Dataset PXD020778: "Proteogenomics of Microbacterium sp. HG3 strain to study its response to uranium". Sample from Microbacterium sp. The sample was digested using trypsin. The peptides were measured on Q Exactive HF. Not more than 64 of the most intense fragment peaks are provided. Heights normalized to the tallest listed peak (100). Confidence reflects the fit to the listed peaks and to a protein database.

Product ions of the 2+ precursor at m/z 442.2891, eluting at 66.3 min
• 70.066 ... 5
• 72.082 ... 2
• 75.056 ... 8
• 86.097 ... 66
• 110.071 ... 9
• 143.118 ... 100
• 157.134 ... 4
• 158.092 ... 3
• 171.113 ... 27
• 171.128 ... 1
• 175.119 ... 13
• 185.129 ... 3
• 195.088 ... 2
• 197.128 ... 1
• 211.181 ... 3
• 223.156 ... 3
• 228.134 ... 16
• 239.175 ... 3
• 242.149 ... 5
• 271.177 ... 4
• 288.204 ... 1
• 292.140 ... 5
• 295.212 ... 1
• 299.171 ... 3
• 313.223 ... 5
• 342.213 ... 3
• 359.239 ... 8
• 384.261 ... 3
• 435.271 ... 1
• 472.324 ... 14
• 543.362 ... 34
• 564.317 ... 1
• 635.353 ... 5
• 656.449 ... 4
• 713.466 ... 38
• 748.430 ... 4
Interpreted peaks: a2+ at 143.118; immonium L/I at 86.097; y7+ at 713.466; y5+ at 543.362; b2+ at 171.113; b3+ at 228.134; y4+ at 472.324; y1+ at 175.119; y3+ at 359.239; internal GLA at 242.149; y6+ at 656.449; internal LA-CO at 157.134; y2-NH3+ at 271.177; y1-NH3+ at 158.092; y3-NH3+ at 342.213; internal LA at 185.129; y2+ at 288.204
Sequence: GIGLAIALR (prob. 0.98)
PTMs: none; Elemental formula: C40H74N12O10; Theoretical neutral mass: 882.5651 Da; Share of listed intensity explained: 84%; Bond coverage: 7 of 8; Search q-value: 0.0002; Measured neutral mass: 882.564 Da; Order not fixed by the main ion series: G1-I2
Probably co-isolated: LGDPGHIAELFR, 3+, precursor 442.24. Ions: y3+ at 435.271; y4+ at 564.317; y5+ at 635.353; y6+ at 748.430